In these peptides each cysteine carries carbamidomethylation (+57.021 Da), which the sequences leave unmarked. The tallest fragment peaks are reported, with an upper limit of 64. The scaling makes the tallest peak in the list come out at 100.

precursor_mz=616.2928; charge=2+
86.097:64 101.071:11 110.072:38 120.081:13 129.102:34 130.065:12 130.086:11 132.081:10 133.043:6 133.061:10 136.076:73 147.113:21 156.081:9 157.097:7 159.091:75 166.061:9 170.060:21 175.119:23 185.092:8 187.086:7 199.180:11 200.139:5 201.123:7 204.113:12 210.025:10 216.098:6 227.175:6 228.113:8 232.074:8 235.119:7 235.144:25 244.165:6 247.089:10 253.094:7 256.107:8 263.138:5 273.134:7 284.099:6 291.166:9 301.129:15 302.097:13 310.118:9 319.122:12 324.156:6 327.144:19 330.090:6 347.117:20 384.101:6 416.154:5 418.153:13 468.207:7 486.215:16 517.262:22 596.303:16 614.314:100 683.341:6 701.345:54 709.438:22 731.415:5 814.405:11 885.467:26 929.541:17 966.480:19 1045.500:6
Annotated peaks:
y6	614.314
imm(W)	159.091
imm(L/I)	86.097
y7	701.345
y1-H2O	129.102
y9	885.467
y5	517.262
y1	147.113
b2	347.117
y6-H2O	596.303
b3	418.153
a2	319.122
y1-NH3	130.086
y3	291.166
int. SP	185.092
int. CA	232.074
int. SP-CO	157.097
int. IS	201.123
int. PPEGS	468.207
int. PPE	324.156
y10	1045.500
y7-H2O	683.341
imm(C(cam))	133.043
Plausible peptides: {"WCAISPPEGSK": 0.99}
Molecular formula: C54H82N14O17S
Calculated mass: 1230.5703 Da
Matched intensity: 50%

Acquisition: Taxon: Ovis aries. Sample details: strain: hair sheep. Enzyme used for proteolysis: trypsin. The mass spectrometer used for acquisition was Q Exactive Plus.